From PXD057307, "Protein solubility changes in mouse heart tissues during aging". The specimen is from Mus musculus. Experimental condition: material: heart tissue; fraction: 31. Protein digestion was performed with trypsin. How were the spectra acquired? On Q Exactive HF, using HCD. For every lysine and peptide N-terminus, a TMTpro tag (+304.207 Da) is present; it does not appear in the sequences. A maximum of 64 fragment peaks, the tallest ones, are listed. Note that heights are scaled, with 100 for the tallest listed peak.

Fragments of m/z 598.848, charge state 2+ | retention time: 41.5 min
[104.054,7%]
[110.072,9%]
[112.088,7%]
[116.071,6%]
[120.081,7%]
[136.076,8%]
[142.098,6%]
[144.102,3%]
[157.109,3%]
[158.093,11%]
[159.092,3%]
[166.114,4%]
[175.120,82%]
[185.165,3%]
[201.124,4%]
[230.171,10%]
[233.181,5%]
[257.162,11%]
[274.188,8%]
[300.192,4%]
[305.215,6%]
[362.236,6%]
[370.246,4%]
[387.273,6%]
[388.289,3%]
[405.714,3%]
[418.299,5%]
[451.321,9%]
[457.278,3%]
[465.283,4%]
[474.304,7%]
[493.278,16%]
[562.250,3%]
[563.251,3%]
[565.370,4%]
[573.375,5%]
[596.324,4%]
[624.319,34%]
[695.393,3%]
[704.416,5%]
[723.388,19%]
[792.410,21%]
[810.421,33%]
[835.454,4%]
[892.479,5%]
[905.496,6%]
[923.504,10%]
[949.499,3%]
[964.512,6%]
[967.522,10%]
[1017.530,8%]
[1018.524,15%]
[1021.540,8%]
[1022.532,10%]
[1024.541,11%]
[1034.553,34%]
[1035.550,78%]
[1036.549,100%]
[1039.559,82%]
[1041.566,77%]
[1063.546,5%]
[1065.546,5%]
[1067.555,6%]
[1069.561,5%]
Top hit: GMMVSLVR
Assignment confidence: firm
Runners-up: none close
Modifications: only the fixed ones | Matched intensity: 37% | Backbone bonds with an ion: 7 of 7 | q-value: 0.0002 | Source protein: Collagen alpha-6(VI) chain (Col6a6, Q8C6K9) | Protein's organism: Mus musculus | Observed mass: 1195.681 Da
Assigned peaks:
* 175.120 = y1 +R
* 274.188 = y2 +V
* 387.273 = y3 +L
* 474.304 = y4 +S
* 573.375 = y5 +V
* 704.416 = y6 +M
* 835.454 = y7 +M
* 362.236 = b1 +G
* 493.278 = b2 +M
* 624.319 = b3 +M
* 723.388 = b4 +V
* 810.421 = b5 +S
* 923.504 = b6 +L
* 157.109 = y1-18
* 158.093 = y1-17
* 257.162 = y2-17
* 370.246 = y3-17
* 457.278 = y4-17
* 792.410 = b5-18
* 905.496 = b6-18
* 465.283 = a2
* 596.324 = a3
* 695.393 = a4
* 300.192 = internal-VSL
* 104.054 = Imm-M
* 112.088 = Imm-R-17
* 305.215 = tag ion